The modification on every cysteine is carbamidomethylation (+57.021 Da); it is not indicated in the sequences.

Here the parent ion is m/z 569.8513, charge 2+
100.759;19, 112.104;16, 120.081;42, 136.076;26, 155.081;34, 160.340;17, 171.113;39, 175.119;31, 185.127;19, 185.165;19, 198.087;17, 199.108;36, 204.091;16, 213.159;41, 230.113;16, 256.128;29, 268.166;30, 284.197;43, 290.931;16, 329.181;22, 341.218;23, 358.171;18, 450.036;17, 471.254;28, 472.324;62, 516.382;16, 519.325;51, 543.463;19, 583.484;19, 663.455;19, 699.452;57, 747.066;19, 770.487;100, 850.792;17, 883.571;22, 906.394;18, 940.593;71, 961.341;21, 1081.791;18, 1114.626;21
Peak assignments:
mz,ion
175.119,y1+
472.324,y4+
699.452,y6+
770.487,y7+
883.571,y8+
940.593,y9+
519.325,y10++
199.108,b2+
256.128,b3+
171.113,a2+
155.081,int(PG)
185.127,int(LA)
268.166,int(PGL)
Peptide matches: {"TPGLANIALLR": 0.99}
Modified residues: none | Elemental formula: C51H91N15O14 | Calculated monoisotopic mass: 1137.6870 Da | Explained intensity: 50% | Bond coverage: 7 of 10 | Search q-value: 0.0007 | Taxon: Mycobacterium tuberculosis | Neutral mass: 1137.688 Da | Order taken from the database: N6-I7, A8-L10

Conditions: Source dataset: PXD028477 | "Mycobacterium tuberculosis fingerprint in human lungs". The study covers Homo sapiens and Mycobacterium tuberculosis H37Rv. Protease used: trypsin. The data come from Q Exactive HF-X.